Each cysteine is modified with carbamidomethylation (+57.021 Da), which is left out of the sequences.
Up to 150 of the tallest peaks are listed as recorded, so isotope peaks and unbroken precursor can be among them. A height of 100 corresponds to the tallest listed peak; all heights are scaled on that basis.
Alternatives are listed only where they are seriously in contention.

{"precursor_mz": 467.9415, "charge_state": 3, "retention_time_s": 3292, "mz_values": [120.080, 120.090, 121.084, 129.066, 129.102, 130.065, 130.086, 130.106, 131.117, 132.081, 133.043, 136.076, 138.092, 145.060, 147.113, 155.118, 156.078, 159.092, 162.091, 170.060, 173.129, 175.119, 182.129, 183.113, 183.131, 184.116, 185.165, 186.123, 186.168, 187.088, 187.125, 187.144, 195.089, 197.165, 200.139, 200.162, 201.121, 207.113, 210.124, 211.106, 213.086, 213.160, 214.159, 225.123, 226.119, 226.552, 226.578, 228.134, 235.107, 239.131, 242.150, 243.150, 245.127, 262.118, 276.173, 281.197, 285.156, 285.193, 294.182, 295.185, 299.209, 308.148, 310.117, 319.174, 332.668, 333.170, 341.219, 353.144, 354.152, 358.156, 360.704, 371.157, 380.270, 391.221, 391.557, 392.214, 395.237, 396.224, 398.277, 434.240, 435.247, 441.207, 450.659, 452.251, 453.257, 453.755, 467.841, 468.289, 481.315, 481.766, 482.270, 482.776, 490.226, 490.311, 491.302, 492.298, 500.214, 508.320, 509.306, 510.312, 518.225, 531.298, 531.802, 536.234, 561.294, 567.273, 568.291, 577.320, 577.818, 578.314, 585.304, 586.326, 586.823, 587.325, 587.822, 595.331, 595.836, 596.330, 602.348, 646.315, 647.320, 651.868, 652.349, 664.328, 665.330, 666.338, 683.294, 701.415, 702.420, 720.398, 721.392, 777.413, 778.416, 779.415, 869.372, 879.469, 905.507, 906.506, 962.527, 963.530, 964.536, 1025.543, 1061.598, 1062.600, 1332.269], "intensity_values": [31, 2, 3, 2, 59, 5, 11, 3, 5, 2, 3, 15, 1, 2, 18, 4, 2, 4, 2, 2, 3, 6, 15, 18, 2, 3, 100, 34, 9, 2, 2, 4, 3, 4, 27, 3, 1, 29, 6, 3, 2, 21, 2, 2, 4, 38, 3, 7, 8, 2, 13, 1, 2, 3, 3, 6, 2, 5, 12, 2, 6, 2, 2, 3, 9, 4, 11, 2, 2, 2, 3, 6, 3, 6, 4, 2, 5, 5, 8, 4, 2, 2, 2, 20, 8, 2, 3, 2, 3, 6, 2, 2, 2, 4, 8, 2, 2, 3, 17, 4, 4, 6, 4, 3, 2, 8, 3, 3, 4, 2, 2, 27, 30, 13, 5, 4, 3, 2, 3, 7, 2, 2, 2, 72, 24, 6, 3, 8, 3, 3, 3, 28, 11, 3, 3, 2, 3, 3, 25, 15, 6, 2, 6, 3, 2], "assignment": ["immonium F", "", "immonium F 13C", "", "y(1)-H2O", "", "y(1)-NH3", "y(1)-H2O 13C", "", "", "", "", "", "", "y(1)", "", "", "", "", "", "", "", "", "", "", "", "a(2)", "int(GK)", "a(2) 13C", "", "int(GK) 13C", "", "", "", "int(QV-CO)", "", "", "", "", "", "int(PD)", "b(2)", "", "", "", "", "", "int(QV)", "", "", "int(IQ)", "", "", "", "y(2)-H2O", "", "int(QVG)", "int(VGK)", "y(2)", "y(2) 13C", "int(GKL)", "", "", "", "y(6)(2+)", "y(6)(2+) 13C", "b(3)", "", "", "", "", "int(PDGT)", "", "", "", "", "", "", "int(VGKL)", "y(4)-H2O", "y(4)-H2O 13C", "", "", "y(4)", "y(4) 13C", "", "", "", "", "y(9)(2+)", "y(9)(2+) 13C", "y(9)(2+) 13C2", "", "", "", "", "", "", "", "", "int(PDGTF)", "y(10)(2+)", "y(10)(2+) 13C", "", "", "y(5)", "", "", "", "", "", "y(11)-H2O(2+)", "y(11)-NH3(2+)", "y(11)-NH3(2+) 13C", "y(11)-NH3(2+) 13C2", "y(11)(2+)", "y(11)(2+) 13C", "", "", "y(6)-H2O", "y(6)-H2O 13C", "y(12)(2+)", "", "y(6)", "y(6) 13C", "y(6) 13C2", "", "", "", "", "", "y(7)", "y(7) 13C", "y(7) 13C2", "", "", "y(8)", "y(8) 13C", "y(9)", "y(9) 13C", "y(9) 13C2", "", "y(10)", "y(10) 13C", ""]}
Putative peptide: VIQVGKLPDGTFK
Conf.: firm, 99%
PTMs: none
Calculated monoisotopic mass: 1400.8028 Da
Mass error: -0.1 ppm
Backbone bonds with an ion: 11 of 12
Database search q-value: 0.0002
Protein: Lon protease (lon, A0ABX5QTJ4)
Residues: 102-114
Observed mass: 1400.803 Da
Order not shown by the fragments: G10-T11

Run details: Species: Fervidobacterium changbaicum. Sample conditions: strain: CBS-1; genome: CP026721. Proteins were cut into peptides with trypsin. Acquisition was done on Orbitrap Exploris 480.